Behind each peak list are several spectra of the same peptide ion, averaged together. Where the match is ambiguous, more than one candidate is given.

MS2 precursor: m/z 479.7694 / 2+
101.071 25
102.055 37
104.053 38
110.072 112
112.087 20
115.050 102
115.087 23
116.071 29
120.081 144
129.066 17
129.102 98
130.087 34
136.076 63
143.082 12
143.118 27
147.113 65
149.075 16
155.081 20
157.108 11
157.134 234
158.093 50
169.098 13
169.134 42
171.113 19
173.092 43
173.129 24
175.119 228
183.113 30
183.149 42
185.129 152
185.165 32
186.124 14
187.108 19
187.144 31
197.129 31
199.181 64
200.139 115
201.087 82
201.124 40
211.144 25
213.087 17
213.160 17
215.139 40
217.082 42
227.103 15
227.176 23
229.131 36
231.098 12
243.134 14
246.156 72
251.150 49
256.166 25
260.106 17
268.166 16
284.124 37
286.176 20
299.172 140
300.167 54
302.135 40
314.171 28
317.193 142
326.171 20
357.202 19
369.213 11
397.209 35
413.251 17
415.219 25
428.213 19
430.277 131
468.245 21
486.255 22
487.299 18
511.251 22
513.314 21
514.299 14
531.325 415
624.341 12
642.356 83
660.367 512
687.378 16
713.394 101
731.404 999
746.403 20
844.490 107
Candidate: (carb)-AIAETLAAR - very strong, 99%
Mods: carbamylation on the N-terminus
Elemental formula: C40H71N13O14
Matched intensity: 73%
Backbone bonds with an ion: 8 of 8
Protein: 3-oxoacyl-[acyl-carrier-protein] reductase FabG (fabG, P0AEK2)
Species: Escherichia coli
Order not shown by the fragments: none
Ion assignments:
imm. E: 102.055
imm. R-NH3: 112.087
b(1): 115.050
internal AA-CO: 115.087
internal AA: 143.082
y(1)-H2O: 157.108
internal IA-CO: 157.134
y(1)-NH3: 158.093
internal AE-CO: 173.092
y(1): 175.119
internal IA: 185.129
internal TL-CO: 187.144
internal TL-H2O: 197.129
a(2): 200.139
internal AE: 201.087
internal ET-H2O: 213.087
internal TL: 215.139
y(2)-NH3: 229.131
internal ET: 231.098
y(2): 246.156
internal LAA: 256.166
internal TLA-H2O: 268.166
internal AET-H2O: 284.124
internal TLA: 286.176
b(3): 299.172
y(3)-NH3: 300.167
internal AET: 302.135
internal IAE: 314.171
y(3): 317.193
y(7)-H2O^2+: 357.202
y(4)-NH3: 413.251
internal IAET: 415.219
b(4): 428.213
y(4): 430.277
b(5)-H2O: 511.251
y(5)-H2O: 513.314
y(5)-NH3: 514.299
y(5): 531.325
b(6)-H2O: 624.341
y(6): 660.367
y(7): 731.404
y(8): 844.490

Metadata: The sample was sourced from Escherichia coli. Fragmentation mode: HCD.